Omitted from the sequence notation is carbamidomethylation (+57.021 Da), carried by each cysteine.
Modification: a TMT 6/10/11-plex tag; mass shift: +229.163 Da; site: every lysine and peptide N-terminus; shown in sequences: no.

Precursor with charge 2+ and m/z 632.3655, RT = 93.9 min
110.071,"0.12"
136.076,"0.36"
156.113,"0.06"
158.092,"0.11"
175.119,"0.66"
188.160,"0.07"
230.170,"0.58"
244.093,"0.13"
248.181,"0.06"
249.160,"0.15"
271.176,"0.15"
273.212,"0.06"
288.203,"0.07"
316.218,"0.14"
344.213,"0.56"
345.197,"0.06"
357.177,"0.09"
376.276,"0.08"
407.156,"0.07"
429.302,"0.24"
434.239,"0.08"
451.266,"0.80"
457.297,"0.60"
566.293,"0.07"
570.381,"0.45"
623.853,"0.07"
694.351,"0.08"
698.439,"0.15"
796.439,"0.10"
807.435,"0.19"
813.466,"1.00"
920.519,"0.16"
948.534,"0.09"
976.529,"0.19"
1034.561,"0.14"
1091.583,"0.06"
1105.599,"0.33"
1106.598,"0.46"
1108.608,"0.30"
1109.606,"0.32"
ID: NIIQDYIR
Match confidence: high
PTMs: only the fixed ones; Elemental formula: C54[13C]4H95N14[15N]O16; Calculated monoisotopic mass: 1262.7186 Da; Mass error: -1.7 ppm; Cleavages seen: 7 of 7; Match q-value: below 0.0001; From protein: Ras-specific guanine nucleotide-releasing factor 1 (Rasgrf1, P27671); Organism: Mus musculus; Observed mass: 1262.716 Da
Marked peaks: 175.119 [y1], 288.203 [y2], 451.266 [y3], 566.293 [y4], 694.351 [y5], 807.435 [y6], 920.519 [y7], 344.213 [b1], 457.297 [b2], 570.381 [b3], 698.439 [b4], 813.466 [b5], 976.529 [b6], 158.092 [y1-NH3], 271.176 [y2-NH3], 434.239 [y3-NH3], 796.439 [b5-NH3], 316.218 [a1], 429.302 [a2], 948.534 [a6], 623.853 [precursor-NH3(2+)], 244.093 [int(QD)], 357.177 [int(IQD)], 407.156 [int(QDY)], 136.076 [imm. Y], 230.170 [whole tag]

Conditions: Sampled organism(s): Mus musculus. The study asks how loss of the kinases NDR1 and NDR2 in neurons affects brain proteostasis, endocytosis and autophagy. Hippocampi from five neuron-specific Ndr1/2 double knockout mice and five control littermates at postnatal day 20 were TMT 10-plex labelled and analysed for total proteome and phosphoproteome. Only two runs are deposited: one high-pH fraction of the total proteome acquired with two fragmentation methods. Conditions of this sample: strain: C57BL/6J background; material: hippocampus; time: postnatal day 20; extract: total proteome (phospho-enrichment flow-through), high-pH reversed-phase fraction; tmt mix: 5 control and 5 Ndr1/2 double knockout hippocampi; fraction: high-pH fraction 4. Protease for the digest: trypsin. Instrument: Orbitrap Eclipse; fragmentation: HCD.